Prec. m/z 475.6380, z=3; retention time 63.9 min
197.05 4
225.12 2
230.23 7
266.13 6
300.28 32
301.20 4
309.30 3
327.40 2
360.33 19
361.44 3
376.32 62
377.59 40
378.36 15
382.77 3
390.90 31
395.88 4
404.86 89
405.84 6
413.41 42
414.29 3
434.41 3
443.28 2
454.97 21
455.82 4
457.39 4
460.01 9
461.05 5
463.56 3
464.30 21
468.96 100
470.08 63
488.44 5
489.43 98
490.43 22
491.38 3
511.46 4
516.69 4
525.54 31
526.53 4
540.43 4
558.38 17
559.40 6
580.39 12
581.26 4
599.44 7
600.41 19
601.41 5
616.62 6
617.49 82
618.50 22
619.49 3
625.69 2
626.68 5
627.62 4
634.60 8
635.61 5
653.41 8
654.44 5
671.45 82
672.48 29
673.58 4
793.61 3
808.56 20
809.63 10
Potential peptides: {"[+229.1629]-NLTLHQLK[+229.1629]": "99%"}
Formula: C59[13C]8H115N15[15N]2O16 | Cleavages seen: 6 of 7 | Protein's organism: Synechococcus elongatus | Residues whose order the peaks leave open: N1-L2
Peak labels:
197.05 4 unknown
225.12 2 unknown
230.23 7 unknown
266.13 6 unknown
300.28 32 unknown
301.20 4 unknown
309.30 3 unknown
327.40 2 unknown
360.33 19 unknown
361.44 3 unknown
376.32 62 y1
377.59 40 y4(2+)
378.36 15 unknown
382.77 3 unknown
390.90 31 unknown
395.88 4 unknown
404.86 89 b5(2+)
405.84 6 unknown
413.41 42 unknown
414.29 3 unknown
434.41 3 y5(2+)
443.28 2 unknown
454.97 21 unknown
455.82 4 unknown
457.39 4 b2
460.01 9 b6-18(2+)
461.05 5 unknown
463.56 3 unknown
464.30 21 unknown
468.96 100 b6(2+)
470.08 63 unknown
488.44 5 unknown
489.43 98 y2
490.43 22 y2 13C
491.38 3 unknown
511.46 4 unknown
516.69 4 unknown
525.54 31 b7(2+)
526.53 4 unknown
540.43 4 b3-18
558.38 17 b3
559.40 6 b3 13C
580.39 12 unknown
581.26 4 unknown
599.44 7 y3-18
600.41 19 y3-17
601.41 5 y3-17 13C
616.62 6 unknown
617.49 82 y3
618.50 22 y3 13C
619.49 3 unknown
625.69 2 unknown
626.68 5 unknown
627.62 4 unknown
634.60 8 unknown
635.61 5 unknown
653.41 8 b4-18
654.44 5 unknown
671.45 82 b4
672.48 29 b4 13C
673.58 4 unknown
793.61 3 unknown
808.56 20 b5
809.63 10 b5 13C

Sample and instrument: Source organism: Synechococcus elongatus PCC 7942 = FACHB-805. Experimental condition: strain: PCC 7942; time: dusk; extract: insoluble pellet fraction. For digestion, trypsin was used. MS instrument: Orbitrap Fusion Lumos | fragmentation: CID. The fragment scans are low resolution (about ±0.5 m/z).